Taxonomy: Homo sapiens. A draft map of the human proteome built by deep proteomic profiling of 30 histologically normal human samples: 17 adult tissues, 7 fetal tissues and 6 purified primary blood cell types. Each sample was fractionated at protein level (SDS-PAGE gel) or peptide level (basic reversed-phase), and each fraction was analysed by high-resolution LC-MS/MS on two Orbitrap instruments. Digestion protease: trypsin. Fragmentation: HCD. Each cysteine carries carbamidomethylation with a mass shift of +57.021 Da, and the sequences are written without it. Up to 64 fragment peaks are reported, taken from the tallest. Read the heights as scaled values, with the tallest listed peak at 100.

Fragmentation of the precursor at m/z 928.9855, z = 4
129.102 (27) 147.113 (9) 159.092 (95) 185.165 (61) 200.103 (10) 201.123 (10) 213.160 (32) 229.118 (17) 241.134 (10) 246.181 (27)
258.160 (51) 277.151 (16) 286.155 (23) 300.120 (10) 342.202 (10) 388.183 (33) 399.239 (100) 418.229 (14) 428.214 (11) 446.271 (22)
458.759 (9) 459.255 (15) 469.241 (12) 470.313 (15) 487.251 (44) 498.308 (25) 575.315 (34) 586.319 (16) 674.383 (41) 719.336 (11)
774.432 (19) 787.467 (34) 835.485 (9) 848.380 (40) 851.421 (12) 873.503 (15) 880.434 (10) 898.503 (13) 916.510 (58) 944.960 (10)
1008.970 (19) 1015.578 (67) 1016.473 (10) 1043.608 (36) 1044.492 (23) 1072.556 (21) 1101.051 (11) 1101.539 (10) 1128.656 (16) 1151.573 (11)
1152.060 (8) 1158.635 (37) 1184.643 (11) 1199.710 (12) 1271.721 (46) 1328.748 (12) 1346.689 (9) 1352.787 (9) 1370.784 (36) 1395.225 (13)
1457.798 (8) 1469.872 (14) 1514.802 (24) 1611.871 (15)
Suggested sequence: LVWVPSDKSGFEPASLKEEVGEEAIVELVENGKK [0.90]
PTMs: none | Formula: C167H266N40O55 | Intensity explained: 60% | From protein: Myosin-9 (MYH9, P35579)
Labelled peaks: b3 = 399.24 | Imm-W = 159.09 | y9 = 1015.58 | a2 = 185.17 | y8 = 916.51 | VW-CO internal = 258.16 | y6 = 674.38 | y7 = 787.47 | y5 = 575.32 | DKSG internal = 388.18 | b2 = 213.16 | y1-H2O = 129.10 | b4 = 498.31 | y14 = 1514.80 | VW internal = 286.16 | y4 = 446.27 | y30^3+ = 1072.56 | EV internal = 229.12 | y10 = 1128.66 | a4 = 470.31 | y8-H2O = 898.50 | y12 = 1328.75 | y11 = 1199.71 | PSDK internal = 428.21 | y22^2+ = 1184.64 | SL internal = 201.12 | PSD internal = 300.12 | IVE internal = 342.20 | y1 = 147.11 | y8^2+ = 458.76 | y13 = 1457.80